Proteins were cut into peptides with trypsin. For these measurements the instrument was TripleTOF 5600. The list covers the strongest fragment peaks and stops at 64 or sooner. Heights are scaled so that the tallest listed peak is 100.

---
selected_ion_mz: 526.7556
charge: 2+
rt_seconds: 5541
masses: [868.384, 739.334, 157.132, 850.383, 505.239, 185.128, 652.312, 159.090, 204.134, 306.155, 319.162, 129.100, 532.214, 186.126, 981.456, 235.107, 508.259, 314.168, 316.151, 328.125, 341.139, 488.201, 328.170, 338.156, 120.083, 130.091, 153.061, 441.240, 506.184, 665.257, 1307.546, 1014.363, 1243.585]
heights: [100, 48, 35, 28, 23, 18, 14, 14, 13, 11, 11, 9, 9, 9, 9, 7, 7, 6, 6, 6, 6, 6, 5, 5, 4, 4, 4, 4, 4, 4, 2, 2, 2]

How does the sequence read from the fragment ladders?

The precursor sits at m/z 526.7556 with charge 2+, so the neutral mass is 1051.497 Da.

Beginning at water plus a proton (19.018), read the y ions from the C-terminus:
y2 204.134: +185.116 = perhaps G + K (order unknown)
y3 319.162: +115.028 = D
y4 505.239: +186.077 = W
y5 652.312: +147.073 = F
y6 739.334: +87.022 = S
y7 868.384: +129.050 = E
y8 981.456: +113.072 = L/I
Gap from the last y ion to MH+: 71.05 = A

b series, N-terminal residue first, counted from a proton (1.007):
b2 185.128: +184.121 = perhaps A + L/I (order unknown)
b3 314.168: +129.040 = E

Sequence with mass gaps: ALESFWD<185.116>. L stands for leucine or isoleucine, which have the same mass.

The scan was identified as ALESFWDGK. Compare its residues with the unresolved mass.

GK weighs 185.116, for the gap of 185.116.
Whole peptide: calculated 1051.497 Da, measured 1051.497.

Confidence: almost certain, 99%
Interpreted peaks: 204.134 y(2)+; 319.162 y(3)+; 505.239 y(4)+; 652.312 y(5)+; 739.334 y(6)+; 868.384 y(7)+; 981.456 y(8)+; 185.128 b(2)+; 314.168 b(3)+; 129.100 y(1)-H2O+; 850.383 y(7)-H2O+; 157.132 a(2)+; 235.107 internal SF; 120.083 imm F; 159.090 imm W